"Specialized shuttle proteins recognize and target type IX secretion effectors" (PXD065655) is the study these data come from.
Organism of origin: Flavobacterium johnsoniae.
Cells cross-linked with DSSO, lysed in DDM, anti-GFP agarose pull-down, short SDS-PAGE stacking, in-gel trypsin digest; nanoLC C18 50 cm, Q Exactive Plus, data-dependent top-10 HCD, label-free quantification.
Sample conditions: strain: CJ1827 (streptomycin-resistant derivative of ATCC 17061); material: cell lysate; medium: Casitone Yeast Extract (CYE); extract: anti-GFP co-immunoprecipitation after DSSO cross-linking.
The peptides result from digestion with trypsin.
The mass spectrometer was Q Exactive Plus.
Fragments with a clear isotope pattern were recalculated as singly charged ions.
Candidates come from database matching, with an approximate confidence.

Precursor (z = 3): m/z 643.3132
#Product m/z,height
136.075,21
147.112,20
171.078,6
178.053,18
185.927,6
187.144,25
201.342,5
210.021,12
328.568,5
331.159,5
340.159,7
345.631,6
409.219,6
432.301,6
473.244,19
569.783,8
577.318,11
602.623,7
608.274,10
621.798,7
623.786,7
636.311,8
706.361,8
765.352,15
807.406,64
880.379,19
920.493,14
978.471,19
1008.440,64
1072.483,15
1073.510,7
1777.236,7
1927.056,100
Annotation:
147.112,y1
577.318,y5
706.361,y6
807.406,y7
920.493,y8
473.244,b4
636.311,b5
765.352,b6
880.379,b7
1008.440,b8
136.075,imm. Y
Shortlist:
  SRTQYEDQITETSIEK, 99%
Mass error: +0.4 ppm; Explained intensity: 47%; Bond coverage: 9 of 15; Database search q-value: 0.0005; Order not shown by the fragments: S1-Q4, T12-E15